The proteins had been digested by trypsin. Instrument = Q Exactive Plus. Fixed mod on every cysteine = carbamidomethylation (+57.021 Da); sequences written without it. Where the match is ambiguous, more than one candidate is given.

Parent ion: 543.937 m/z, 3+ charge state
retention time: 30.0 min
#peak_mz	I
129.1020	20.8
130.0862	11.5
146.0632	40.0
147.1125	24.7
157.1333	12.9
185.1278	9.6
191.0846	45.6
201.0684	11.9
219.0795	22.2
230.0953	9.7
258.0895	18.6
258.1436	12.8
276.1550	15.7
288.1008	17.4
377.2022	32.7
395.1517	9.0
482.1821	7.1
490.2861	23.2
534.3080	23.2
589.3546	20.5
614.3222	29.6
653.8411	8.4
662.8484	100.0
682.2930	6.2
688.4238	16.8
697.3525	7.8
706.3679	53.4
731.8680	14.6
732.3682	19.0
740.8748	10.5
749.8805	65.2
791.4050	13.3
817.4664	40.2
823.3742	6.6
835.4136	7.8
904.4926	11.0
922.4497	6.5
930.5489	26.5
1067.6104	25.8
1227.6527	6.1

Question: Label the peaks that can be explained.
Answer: 129.1020 (y1-H2O+) | 130.0862 (y1-NH3+) | 147.1125 (y1+) | 191.0846 (a2+) | 201.0684 (b2-H2O+) | 219.0795 (b2+) | 230.0953 (PC-CO internal) | 258.0895 (PC internal) | 258.1436 (y2-H2O+) | 276.1550 (y2+) | 288.1008 (b3-H2O+) | 377.2022 (y3+) | 395.1517 (PCH internal) | 482.1821 (SPCH internal) | 490.2861 (y4+) | 534.3080 (y9++) | 589.3546 (y5+) | 614.3222 (y10++) | 653.8411 (y11-H2O++) | 662.8484 (y11++) | 688.4238 (y6+) | 706.3679 (y12++) | 740.8748 (y13-H2O++) | 749.8805 (y13++) | 817.4664 (y7+) | 930.5489 (y8+) | 1067.6104 (y9+)

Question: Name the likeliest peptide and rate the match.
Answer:
* MSSPCHIEVVLTEK: 99%

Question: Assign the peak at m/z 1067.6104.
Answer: m/z 1067.6104 corresponds to y9+, i.e. the last 9 residues (HIEVVLTEK), charge 1+.

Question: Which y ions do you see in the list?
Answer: y1, y2, y3, y4, y5, y6, y7, y8, y9, y10, y11, y12 and y13.

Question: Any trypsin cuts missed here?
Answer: No.

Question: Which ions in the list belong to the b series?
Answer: b2.